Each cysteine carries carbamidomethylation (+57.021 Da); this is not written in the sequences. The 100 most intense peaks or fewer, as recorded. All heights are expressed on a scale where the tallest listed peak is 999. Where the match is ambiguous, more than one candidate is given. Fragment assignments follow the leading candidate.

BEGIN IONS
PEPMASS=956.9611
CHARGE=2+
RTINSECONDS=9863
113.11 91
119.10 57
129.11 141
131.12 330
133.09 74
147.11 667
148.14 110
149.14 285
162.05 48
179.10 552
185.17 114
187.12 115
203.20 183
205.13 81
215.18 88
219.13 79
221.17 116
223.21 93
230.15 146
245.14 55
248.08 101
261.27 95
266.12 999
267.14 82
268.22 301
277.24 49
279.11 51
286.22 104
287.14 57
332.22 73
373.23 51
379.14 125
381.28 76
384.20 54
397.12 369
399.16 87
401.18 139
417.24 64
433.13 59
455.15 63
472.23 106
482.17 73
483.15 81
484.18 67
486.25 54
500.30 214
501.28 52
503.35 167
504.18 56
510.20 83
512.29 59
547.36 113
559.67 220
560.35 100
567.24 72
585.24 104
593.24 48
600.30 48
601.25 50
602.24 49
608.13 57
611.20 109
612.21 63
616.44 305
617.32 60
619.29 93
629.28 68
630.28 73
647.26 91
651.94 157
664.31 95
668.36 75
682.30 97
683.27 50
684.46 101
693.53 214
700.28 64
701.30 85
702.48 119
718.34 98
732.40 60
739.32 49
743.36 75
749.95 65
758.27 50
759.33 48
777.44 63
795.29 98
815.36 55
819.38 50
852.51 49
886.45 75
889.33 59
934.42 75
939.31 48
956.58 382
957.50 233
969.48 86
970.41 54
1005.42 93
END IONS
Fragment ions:
  179.10 y_1
  266.12 y_2
  397.12 y_3
  510.20 y_4
  611.20 y_5
  682.30 y_6
  795.29 y_7
  230.15 b_2
  401.18 b_4
  500.30 b_5
  647.26 b_6
  718.34 b_7
  819.38 b_8
  934.42 b_9
  1005.42 b_10
  248.08 y_2-H2O
  379.14 y_3-H2O
  593.24 y_5-H2O
  664.31 y_6-H2O
  777.44 y_7-H2O
  384.20 b_4-NH3
  482.17 b_5-H2O
  629.28 b_6-H2O
  630.28 b_6-NH3
  700.28 b_7-H2O
  701.30 b_7-NH3
  373.23 a_4
  472.23 a_5
  619.29 a_6
  501.28 b_5 M+1
  683.27 y_6 M+1
Leading candidate: TQGNVFATDAILATLMSC
Chance of being right: 0.99
Modified residues: only the fixed ones
Mass error: +0.3 ppm
Explained intensity: 37%
Protein match: Eukaryotic translation initiation factor 3 subunit D (Eif3d, O70194)
Protein positions: 241-258
Neutral mass: 1911.908 Da
Cleavage: one end was not made by the enzyme
Residues whose order the peaks leave open: T1-Q2, G3-N4

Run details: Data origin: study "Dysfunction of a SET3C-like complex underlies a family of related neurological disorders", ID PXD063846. The sample material stems from Mus musculus. Protein digestion was performed with trypsin. Ions fragmented via HCD. The fragment scans are low resolution (about ±0.5 m/z).